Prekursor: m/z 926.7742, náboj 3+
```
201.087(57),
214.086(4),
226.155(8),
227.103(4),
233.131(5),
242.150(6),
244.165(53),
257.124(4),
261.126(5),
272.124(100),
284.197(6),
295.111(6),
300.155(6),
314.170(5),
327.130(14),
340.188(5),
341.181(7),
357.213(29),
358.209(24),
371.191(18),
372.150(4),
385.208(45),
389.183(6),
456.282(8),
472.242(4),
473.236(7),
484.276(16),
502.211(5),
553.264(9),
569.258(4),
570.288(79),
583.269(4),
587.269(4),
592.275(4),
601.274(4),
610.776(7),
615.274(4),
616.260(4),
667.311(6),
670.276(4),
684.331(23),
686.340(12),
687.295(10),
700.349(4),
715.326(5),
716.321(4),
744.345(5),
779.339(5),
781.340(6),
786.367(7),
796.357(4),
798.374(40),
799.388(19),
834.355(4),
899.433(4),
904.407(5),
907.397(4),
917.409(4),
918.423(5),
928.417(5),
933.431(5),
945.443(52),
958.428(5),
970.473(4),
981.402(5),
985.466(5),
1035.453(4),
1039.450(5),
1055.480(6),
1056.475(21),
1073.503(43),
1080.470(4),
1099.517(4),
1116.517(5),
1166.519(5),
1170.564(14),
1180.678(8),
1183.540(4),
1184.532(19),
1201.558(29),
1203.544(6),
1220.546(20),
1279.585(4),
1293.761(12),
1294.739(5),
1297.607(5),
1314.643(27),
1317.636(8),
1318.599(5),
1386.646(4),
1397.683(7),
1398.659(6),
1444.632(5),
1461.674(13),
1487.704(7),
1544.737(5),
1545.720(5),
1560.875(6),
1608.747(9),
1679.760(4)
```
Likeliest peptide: AEAIVSDLGENAFM(ox)LQQFNNPDNPK
Probability: 0.99
Precursor error: +1.5 ppm | Protein's organism: Ectocarpus siliculosus
Ion assignments:
- b2, 201.087
- y2-H2O, 226.155
- int. M(ox)L-CO, 233.131
- int. LQ, 242.150
- y2, 244.165
- int. QQ, 257.124
- int. M(ox)L, 261.126
- b3, 272.124
- int. AIV, 284.197
- int. FM(ox), 295.111
- int. LGE, 300.155
- int. EAI, 314.170
- int. NPD, 327.130
- y3-NH3, 341.181
- a4, 357.213
- y3, 358.209
- int. GENA, 372.150
- b4, 385.208
- int. M(ox)LQ, 389.183
- a5, 456.282
- y4, 473.236
- b5, 484.276
- y5-NH3, 553.264
- y5, 570.288
- y10-H2O++, 592.275
- y6-NH3, 667.311
- y6, 684.331
- b7, 686.340
- y7-NH3, 781.340
- y13-NH3++, 796.357
- y7, 798.374
- y8-NH3, 928.417
- y8, 945.443
- y9-H2O, 1055.480
- y9-NH3, 1056.475
- y9, 1073.503
- b11, 1099.517
- b12, 1170.564
- y10-H2O, 1183.540
- y10-NH3, 1184.532
- y10, 1201.558
- y11-NH3, 1297.607
- y11, 1314.643
- b13, 1317.636
- y12-CH4SO, 1397.683
- y12, 1461.674
- y13, 1608.747

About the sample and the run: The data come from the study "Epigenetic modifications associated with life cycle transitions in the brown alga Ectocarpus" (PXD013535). This sample is of Ectocarpus siliculosus origin. Experimental condition: strain: Ec32; material: histones from isolated nuclei; extract: acid-extracted histones, SDS-PAGE gel band, protease digest. Cleaved with trypsin. Fragmentation was carried out by HCD, with Q Exactive HF-X as the instrument.